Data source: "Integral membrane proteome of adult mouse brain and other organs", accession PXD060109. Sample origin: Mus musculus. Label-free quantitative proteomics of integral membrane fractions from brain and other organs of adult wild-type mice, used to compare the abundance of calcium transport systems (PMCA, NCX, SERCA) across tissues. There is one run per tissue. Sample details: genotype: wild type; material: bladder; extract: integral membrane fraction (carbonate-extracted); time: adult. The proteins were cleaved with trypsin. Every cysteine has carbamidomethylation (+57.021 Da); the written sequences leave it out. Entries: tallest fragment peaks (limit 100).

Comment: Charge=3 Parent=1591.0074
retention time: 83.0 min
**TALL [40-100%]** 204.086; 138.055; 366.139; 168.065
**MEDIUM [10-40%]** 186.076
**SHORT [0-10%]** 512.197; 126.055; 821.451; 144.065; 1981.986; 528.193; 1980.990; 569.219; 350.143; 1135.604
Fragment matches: no ion series assigned
What it could be: unknown
Observed mass: 4770.000 Da